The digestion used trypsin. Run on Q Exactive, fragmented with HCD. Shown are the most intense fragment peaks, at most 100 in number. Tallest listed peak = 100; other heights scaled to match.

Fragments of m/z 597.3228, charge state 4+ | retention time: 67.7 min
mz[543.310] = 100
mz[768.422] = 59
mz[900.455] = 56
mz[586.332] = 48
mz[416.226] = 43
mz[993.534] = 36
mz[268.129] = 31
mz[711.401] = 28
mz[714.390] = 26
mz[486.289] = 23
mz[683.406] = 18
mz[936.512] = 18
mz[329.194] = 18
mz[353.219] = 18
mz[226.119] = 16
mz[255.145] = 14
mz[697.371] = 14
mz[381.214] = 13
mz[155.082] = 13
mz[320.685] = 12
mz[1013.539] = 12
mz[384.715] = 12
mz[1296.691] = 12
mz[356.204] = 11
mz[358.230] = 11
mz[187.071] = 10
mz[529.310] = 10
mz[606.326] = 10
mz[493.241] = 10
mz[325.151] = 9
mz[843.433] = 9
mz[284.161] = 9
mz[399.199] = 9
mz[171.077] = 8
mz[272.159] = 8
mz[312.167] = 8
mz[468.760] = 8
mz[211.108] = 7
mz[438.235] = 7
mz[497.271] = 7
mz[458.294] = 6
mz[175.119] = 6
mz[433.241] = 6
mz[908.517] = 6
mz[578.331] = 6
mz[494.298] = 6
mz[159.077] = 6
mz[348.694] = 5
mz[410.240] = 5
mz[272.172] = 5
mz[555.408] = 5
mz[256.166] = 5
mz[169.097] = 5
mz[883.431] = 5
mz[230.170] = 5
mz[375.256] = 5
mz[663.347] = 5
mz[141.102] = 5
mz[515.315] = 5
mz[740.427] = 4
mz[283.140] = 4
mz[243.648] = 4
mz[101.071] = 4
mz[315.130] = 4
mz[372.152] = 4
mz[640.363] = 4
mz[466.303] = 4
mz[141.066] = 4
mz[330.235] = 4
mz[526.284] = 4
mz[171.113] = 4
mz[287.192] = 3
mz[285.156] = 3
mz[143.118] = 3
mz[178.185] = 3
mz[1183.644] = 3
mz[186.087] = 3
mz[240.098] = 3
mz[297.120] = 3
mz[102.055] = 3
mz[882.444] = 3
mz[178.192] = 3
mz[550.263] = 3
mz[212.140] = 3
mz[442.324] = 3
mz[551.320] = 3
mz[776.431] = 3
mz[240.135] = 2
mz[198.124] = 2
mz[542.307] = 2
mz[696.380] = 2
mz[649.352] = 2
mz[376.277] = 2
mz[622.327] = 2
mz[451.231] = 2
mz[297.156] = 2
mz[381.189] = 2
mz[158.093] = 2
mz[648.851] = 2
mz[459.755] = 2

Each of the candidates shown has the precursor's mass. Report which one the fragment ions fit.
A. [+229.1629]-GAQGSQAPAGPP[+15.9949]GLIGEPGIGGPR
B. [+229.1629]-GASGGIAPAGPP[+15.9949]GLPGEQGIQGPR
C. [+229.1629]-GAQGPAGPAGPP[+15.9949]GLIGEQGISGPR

[+229.1629]-GAQGPAGPAGPP[+15.9949]GLIGEQGISGPR, choice C.

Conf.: 90%
Assigned peaks: 175.119 [y1], 272.172 [y2], 329.194 [y3], 416.226 [y4], 529.310 [y5], 586.332 [y6], 714.390 [y7], 843.433 [y8], 900.455 [y9], 1013.539 [y10], 1183.644 [y12], 1296.691 [y13], 648.851 [y13++], 697.371 [y14++], 287.192 [b1], 358.230 [b2], 486.289 [b3], 543.310 [b4], 640.363 [b5], 711.401 [b6], 768.422 [b7], 936.512 [b9], 993.534 [b10], 158.093 [y1-NH3], 255.145 [y2-NH3], 312.167 [y3-NH3], 399.199 [y4-NH3], 285.156 [y6-NH3++], 696.380 [y7-H2O], 348.694 [y7-H2O++], 882.444 [y9-H2O], 883.431 [y9-NH3], 526.284 [b4-NH3], 330.235 [a2], 458.294 [a3], 515.315 [a4], 683.406 [a6], 740.427 [a7], 908.517 [a9], 141.102 [internal PA-CO], 143.118 [internal GL-CO], 155.082 [internal GP], 159.077 [internal GE-CO], 169.097 [internal PA], 171.077 [internal P[+15.9949]G], 171.113 [internal GL], 186.087 [internal QG], 187.071 [internal GE], 211.108 [internal PP[+15.9949]], 226.119 [internal GPA], 268.129 [internal GPP[+15.9949]], 283.140 [internal QGP], 284.161 [internal P[+15.9949]GL], 297.120 [internal GEQ-H2O], 297.156 [internal AGPA], 315.130 [internal GEQ], 325.151 [internal GPP[+15.9949]G], 372.152 [internal GEQG], 381.214 [internal PP[+15.9949]GL], 451.231 [internal PAGPAG], 493.241 [internal PAGPP[+15.9949]G], 494.298 [internal PP[+15.9949]GLI], 551.320 [internal PP[+15.9949]GLIG], 101.071 [Q immonium], 102.055 [E immonium], 230.170 [whole tag], 649.352 [y13++ M+1]